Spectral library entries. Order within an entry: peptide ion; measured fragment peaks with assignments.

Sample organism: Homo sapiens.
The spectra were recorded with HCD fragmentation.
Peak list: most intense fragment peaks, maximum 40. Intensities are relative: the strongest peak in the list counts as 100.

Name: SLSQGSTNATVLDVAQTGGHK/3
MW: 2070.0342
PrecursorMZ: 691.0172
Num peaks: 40
101.0712 15 imm Q
105.0661 14
110.0714 16 imm H
120.0808 10
129.1022 41 y1-H2O
130.0857 17 y1-NH3
136.0754 6
143.1177 5
145.0971 6 internal-AT-CO
147.1127 34 y1
173.0922 10 internal-AT
173.1283 100 a2
175.1185 15
178.0529 42
181.0597 5
197.1282 10
201.1234 42 b2
210.0250 43
216.0973 22 internal-SQ
257.0508 63
260.1966 18
384.0950 15
398.2095 5 y4
499.2630 16 y5
504.1207 5
524.2620 12
552.2499 14
582.2369 4
627.3176 10 y6
698.3579 18 y7
797.4244 15 y8
829.4806 18
830.4975 10
893.4249 4
912.4474 26 y9
1025.5305 24 y10
1121.5299 11
1124.5909 11 y11
1125.6093 5
1225.6560 6 y12
Match confidence: 0.99

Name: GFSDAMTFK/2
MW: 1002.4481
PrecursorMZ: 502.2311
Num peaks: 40
101.0716 4
102.0556 5
104.0534 3 imm M
110.0718 15
120.0812 100 imm F
129.1025 22 y1-H2O
130.0867 10 y1-NH3
132.1021 4
136.0759 7
141.1022 3
143.1180 9
147.1129 17 y1
156.0767 6
167.0555 4
169.0974 3
171.1128 6
173.1287 4
175.1192 8
177.1024 83 a2
201.1232 7
203.0667 4 internal-SD
205.0976 13 b2
235.1206 4
240.1344 6
242.1498 4
253.1298 6
258.1451 9
274.1026 9 internal-SDA
288.2032 3
294.1812 15 y2
299.0615 7
343.2341 5
395.2300 13 y3
418.2650 4
488.1801 4
526.2717 5 y4
597.3068 12 y5
630.4216 3
712.3342 6 y6
799.3653 21 y7
Match confidence: 0.99

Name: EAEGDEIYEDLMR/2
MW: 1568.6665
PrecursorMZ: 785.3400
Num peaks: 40
120.0804 16
136.0756 6 imm Y
173.0919 6 a2
175.1185 6 y1
183.0761 8 b2-H2O
187.0703 5 internal-EG
201.0867 6 b2
261.1583 5
284.0876 6 internal-EGD-H2O
302.0975 7 internal-EGD
312.1172 9 b3-H2O
322.1892 5
398.7964 5
403.2797 9
403.3307 9
415.8541 5
419.2407 5 y3
484.1673 22 b5-H2O
502.1801 8 b5
534.2690 9 y4
611.3022 95
613.2095 32 b6-H2O
631.2226 8 b6
648.2330 6
650.8450 26
663.3092 27 y5
684.8398 11
709.6976 6
726.2965 6 b7-H2O
777.4067 6
777.8761 8
826.3734 100 y6
876.4223 8
939.4623 29 y7
1048.5165 8
1068.4999 27 y8
1069.4875 7
1221.5952 26
1240.5470 35 y10
1251.2391 7
Match confidence: 0.99

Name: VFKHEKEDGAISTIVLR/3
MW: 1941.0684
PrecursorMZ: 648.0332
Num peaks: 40
120.0806 16 imm F
129.1022 39
175.1190 20 y1
219.1491 24 a2
231.1238 9
247.1440 6 b2
248.1604 11
260.1392 5
267.1086 9 internal-HE
271.1765 5 y2-NH3
276.1705 8 internal-FK
284.1601 6
288.1341 15
288.2027 6 y2
361.2441 8
387.2713 18 y3
395.2019 5 internal-KHE
494.2871 6 b4-H2O
500.3552 18 y4
521.7505 7
557.2889 8
571.2852 21 b10 2+
601.4028 30 y5
613.8294 6
641.3405 5 b5
688.4349 100 y6
752.3724 5
767.3256 6
784.4269 14 y14 2+
801.5190 27 y7
848.4721 6 y15 2+
848.9730 6 y15 2+ 13C
872.5541 6 y8
895.4263 9
929.5775 15 y9
1042.4935 5
1044.6040 7 y10
1141.5641 11 b10
1173.6467 6 y11
1301.7391 6 y12
Match confidence: 0.99